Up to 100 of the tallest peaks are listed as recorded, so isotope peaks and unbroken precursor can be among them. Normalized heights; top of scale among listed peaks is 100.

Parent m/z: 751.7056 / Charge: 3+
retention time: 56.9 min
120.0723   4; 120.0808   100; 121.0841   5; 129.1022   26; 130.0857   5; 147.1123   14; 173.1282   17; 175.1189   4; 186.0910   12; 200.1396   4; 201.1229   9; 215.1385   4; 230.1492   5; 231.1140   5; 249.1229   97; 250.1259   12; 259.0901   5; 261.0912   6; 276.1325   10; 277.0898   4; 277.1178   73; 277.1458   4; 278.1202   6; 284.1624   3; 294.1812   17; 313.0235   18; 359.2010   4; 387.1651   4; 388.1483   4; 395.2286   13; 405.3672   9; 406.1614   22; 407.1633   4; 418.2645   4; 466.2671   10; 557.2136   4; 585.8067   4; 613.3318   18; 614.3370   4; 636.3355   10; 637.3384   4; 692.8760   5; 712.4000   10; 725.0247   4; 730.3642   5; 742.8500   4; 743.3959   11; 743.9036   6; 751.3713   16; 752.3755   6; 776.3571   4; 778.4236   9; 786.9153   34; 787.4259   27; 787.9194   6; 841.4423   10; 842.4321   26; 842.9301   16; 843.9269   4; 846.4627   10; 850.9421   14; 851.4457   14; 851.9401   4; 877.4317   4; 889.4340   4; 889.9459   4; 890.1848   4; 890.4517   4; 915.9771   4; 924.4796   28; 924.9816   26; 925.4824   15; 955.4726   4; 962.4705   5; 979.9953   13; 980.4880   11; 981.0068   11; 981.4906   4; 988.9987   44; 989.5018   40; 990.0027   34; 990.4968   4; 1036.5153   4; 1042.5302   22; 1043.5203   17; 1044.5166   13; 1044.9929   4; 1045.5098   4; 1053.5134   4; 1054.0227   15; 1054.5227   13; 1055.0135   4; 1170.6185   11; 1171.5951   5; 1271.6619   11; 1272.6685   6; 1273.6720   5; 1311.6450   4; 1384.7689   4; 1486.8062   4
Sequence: FEEFQSTLTKSNEVFATFK
ID confidence: near certain, 99%
Precursor error: -2.3 ppm
Bond coverage: 18 of 18
Source protein: Beta-taxilin (TXLNB, Q8N3L3)
Taxon: Homo sapiens
Ion assignments: 120.08: immonium F; 121.08: immonium F 13C; 129.10: y1-H2O; 130.09: y1-NH3; 147.11: y1; 215.14: int TL; 230.15: int TK; 249.12: a2; 250.13: a2 13C; 259.09: int EE; 276.13: int FQ; 277.12: b2; 278.12: b2 13C; 294.18: y2; 388.15: b3-H2O; 395.23: y3; 406.16: b3; 407.16: b3 13C; 466.27: y4; 585.81: y10 2+; 613.33: y5; 614.34: y5 13C; 636.34: y11 2+; 692.88: y12 2+; 712.40: y6; 743.40: y13 2+; 743.90: y13 2+ 13C; 786.92: y14 2+; 841.44: y7; 842.43: y15-NH3 2+; 842.93: y15-NH3 2+ 13C; 850.94: y15 2+; 851.45: y15 2+ 13C; 851.94: y15 2+ 13C2; 915.98: y16-NH3 2+; 924.48: y16 2+; 924.98: y16 2+ 13C; 925.48: y16 2+ 13C2; 955.47: y8; 980.00: y17-H2O 2+; 989.00: y17 2+; 989.50: y17 2+ 13C; 990.00: y17 2+ 13C2; 990.50: y17 2+ 13C3; 1042.53: y9; 1044.99: b18-H2O 2+; 1053.51: y18 2+; 1170.62: y10; 1271.66: y11; 1272.67: y11 13C; 1273.67: y11 13C2

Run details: Species: Homo sapiens. Proteins were proteolysed with trypsin. Peptides were fragmented with HCD.